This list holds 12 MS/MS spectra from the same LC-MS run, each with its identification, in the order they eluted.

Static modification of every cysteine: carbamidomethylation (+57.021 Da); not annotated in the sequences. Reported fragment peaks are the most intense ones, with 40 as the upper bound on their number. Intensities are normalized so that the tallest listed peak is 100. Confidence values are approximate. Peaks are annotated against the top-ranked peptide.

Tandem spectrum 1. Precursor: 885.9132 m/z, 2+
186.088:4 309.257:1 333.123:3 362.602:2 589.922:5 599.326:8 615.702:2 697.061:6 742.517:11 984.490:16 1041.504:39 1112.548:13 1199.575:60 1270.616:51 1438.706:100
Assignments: b3 at 186.088 | b4 at 333.123 | y7 at 599.326 | y12 at 984.490 | y13 at 1041.504 | y14 at 1112.548 | y15 at 1199.575 | y16 at 1270.616 | y18 at 1438.706
Peptide: GGAM(ox)PAASAGGGGVDAAGGAPR
Match probability: 90%
Chemical formula: C70H115N25O27S
Protein: Rhodanese domain-containing protein (CHLRE_09g416850v5, A0A2K3DG19)

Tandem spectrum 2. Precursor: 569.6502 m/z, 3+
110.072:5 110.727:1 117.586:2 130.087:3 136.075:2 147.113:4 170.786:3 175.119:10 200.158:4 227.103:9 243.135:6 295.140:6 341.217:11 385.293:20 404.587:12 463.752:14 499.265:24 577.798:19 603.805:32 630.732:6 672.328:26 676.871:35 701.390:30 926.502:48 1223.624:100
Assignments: imm(H) at 110.072 | y1 at 175.119 | int PE at 227.103 | b2 at 243.135 | y7++ at 463.752 | y8++ at 499.265 | y10-NH3++ at 603.805 | y5 at 701.390 | y7 at 926.502 | y10 at 1223.624
Peptide: EIIKPEAPQHNFKR
Match probability: 90%
Chemical formula: C77H123N23O21

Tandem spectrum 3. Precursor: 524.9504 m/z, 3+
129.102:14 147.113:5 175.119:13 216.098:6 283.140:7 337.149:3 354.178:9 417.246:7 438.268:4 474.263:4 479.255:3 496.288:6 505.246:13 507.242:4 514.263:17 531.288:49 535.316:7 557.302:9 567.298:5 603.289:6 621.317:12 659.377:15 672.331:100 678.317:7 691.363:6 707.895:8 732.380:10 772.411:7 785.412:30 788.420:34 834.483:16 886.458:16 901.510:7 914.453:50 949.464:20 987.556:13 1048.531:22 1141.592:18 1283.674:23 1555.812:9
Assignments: y1 at 175.119 | y3 at 417.246 | y4-NH3 at 514.263 | y4 at 531.288 | b5 at 557.302 | y5 at 659.377 | b6 at 672.331 | y11++ at 707.895 | b7 at 785.412 | y6 at 788.420 | a8 at 886.458 | y7 at 901.510 | b8 at 914.453 | y10-H2O at 1283.674
Peptide: SAIREDIEKNIER
Match probability: 99%
Chemical formula: C65H113N21O24
Protein: Uncharacterized protein (CHLRE_06g269950v5, A8HW56)

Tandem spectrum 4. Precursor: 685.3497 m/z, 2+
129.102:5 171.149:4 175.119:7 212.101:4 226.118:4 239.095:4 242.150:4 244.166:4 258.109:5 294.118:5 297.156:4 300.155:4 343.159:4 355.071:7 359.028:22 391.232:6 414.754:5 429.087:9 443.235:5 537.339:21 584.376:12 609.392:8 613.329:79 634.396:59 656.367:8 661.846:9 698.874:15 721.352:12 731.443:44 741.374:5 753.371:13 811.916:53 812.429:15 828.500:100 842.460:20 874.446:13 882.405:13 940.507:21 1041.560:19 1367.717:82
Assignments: y1-H2O at 129.102 | b3 at 258.109 | y6 at 584.376 | y8 at 842.460 | y10 at 1041.560
Peptide: GEAAAQEEPLLGGK
Match probability: 90%
Chemical formula: C58H96N16O22
Protein: Uncharacterized protein (CHLRE_06g260100v5, A0A2K3DML1)

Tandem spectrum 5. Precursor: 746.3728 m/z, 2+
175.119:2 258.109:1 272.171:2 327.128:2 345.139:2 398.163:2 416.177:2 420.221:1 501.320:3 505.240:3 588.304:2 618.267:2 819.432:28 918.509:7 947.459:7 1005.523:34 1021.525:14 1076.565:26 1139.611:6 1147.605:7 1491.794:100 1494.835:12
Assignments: y1 at 175.119 | int AAD at 258.109 | b4-H2O at 327.128 | b4 at 345.139 | b5-H2O at 398.163 | b5 at 416.177 | y4 at 420.221 | y8 at 819.432 | y9 at 918.509 | y10 at 1005.523 | y11 at 1076.565 | y12 at 1147.605
Peptide: SAADAASVATNLSASR
Match probability: 90%
Chemical formula: C59H102N20O25
Protein: Rhodanese domain-containing protein (CHLRE_09g416850v5, A0A2K3DG19)

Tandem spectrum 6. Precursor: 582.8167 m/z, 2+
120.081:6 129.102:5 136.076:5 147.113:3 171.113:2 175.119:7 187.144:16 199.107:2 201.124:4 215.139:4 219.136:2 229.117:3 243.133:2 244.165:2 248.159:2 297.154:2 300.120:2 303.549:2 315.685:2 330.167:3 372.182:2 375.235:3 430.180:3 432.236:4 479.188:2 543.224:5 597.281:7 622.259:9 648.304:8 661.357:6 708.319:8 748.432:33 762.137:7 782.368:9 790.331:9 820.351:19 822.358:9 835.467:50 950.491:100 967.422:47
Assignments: imm(Y) at 136.076 | y1 at 175.119 | a2 at 187.144 | int VT at 201.124 | b2 at 215.139 | int LD at 229.117 | int DSP at 300.120 | b3 at 330.167 | y3 at 375.235 | y6 at 748.432 | y7 at 835.467 | y8 at 950.491
Peptide: TLDSPLYVTR
Match probability: 99%
Chemical formula: C52H85N13O17
Protein: Coatomer subunit alpha (CHLRE_13g565850v5, A0A2K3CZA0)

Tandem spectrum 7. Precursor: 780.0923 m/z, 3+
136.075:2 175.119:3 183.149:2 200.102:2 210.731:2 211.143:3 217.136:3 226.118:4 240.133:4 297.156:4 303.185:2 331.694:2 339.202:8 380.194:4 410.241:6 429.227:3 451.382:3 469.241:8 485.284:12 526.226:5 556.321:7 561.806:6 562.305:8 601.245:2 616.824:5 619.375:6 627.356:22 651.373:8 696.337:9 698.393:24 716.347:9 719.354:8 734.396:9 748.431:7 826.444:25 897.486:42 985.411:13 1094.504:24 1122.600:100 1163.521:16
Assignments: y1 at 175.119 | int PL-CO at 183.149 | int AQ at 200.102 | int PL at 211.143 | int QP at 226.118 | int AAP at 240.133 | int AQP at 297.156 | int PLQ at 339.202 | b5-H2O at 380.194 | int APLQ at 410.241 | b6 at 469.241 | y5 at 485.284 | y6 at 556.321 | y12++ at 561.806 | y12++ 13C at 562.305 | y7 at 627.356 | y8 at 698.393 | y9 at 826.444 | y10 at 897.486 | y12 at 1122.600
Peptide: SAAPAAPLQPLAQPQAQAAAPAAAR
Match probability: 90%
Chemical formula: C102H168N32O31
Protein: GYF domain-containing protein (CHLRE_09g396326v5, A0A2K3DEK7)

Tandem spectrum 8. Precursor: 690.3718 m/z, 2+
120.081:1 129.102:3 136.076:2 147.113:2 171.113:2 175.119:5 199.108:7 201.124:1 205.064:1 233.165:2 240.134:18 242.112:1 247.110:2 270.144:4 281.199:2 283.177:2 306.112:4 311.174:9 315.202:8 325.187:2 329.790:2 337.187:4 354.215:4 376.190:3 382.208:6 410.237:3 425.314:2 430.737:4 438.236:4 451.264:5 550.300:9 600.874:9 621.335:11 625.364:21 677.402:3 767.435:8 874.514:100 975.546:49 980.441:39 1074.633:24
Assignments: imm(Y) at 136.076 | int TP-CO at 171.113 | y1 at 175.119 | int TP at 199.108 | int VT at 201.124 | int GM(ox) at 205.064 | b3-CH4SO at 242.112 | int M(ox)V at 247.110 | b3 at 306.112 | int PVQ at 325.187 | y3 at 451.264 | y7 at 874.514 | y9 at 1074.633
Peptide: TGM(ox)VTPVQVYLR
Match probability: 90%
Chemical formula: C61H102N16O18S
Protein: SAP domain-containing protein (CHLRE_15g635650v5, A0A0M5MUP5)

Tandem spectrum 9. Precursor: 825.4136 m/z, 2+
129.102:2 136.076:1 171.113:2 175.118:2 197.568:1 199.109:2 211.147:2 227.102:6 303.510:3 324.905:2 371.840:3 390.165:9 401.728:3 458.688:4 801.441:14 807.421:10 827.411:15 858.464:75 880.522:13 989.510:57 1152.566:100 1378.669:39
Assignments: imm(Y) at 136.076 | b2 at 171.113 | y1 at 175.118 | int TP at 199.109 | int PE at 227.102 | int PEY at 390.165 | y7 at 801.441 | y8 at 858.464 | y9 at 989.510 | y10 at 1152.566 | y12 at 1378.669
Peptide: IGTPEYMGPELISSR
Match probability: 99%
Chemical formula: C72H116N18O24S
Protein: Uncharacterized protein (CHLRE_16g657350v5, A8J8I4)

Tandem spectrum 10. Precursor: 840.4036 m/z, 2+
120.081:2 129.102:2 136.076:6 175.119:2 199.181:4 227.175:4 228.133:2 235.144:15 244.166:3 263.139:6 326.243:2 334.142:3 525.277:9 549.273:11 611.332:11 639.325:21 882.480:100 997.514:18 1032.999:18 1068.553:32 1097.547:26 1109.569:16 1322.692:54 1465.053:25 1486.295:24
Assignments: imm(F) at 120.081 | y1-H2O at 129.102 | imm(Y) at 136.076 | a2 at 235.144 | y2 at 244.166 | b2 at 263.139 | int DFA at 334.142 | y5 at 525.277 | int PFLSGH at 639.325 | y8 at 882.480 | y9 at 997.514 | y10 at 1068.553
Peptide: YVSDFADPFLSGHPK
Match probability: 90%
Chemical formula: C79H110N18O23
Protein: Phosphoglycerate dehydrogenase (CHLRE_07g344550v5, A0A2K3DKU5)

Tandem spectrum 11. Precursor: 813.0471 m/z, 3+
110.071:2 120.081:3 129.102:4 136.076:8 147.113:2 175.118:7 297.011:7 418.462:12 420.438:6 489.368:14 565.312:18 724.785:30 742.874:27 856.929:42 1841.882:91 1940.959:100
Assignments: imm(Y) at 136.076 | y1 at 175.118 | y13++ at 742.874 | y15++ at 856.929 | y16 at 1841.882 | y17 at 1940.959
Peptide: DSYMVEVEVAEDEPEDVAVRR
Match probability: 90%
Chemical formula: C102H161N27O40S
Protein: Uncharacterized protein (CHLRE_01g017300v5, A8HPN4)

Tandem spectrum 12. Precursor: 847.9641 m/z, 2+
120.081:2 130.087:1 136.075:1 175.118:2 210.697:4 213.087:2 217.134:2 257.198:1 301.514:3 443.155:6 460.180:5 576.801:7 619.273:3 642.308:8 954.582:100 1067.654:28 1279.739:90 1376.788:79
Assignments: imm(F) at 120.081 | y1 at 175.118 | int PD at 213.087 | y8 at 954.582 | y9 at 1067.654 | y11 at 1279.739 | y12 at 1376.788
Peptide: FGNPPDLPSLLLQQR
Match probability: 90%
Chemical formula: C77H123N21O22
Protein: ATP-dependent Clp protease proteolytic subunit (CHLRE_14g619100v5, A0A2K3CXW8)

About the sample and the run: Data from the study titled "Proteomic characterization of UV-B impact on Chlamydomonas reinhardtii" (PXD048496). The sample material stems from Chlamydomonas reinhardtii. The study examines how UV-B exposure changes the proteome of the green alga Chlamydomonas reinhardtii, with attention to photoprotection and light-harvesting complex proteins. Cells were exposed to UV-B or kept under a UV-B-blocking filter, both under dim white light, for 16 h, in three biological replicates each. Experimental condition: material: cells, membrane-enriched pellet; treatment: UV-B; time: 16 h; medium: High Salt Medium. The enzyme used for digestion was trypsin. MS instrument: Q Exactive HF.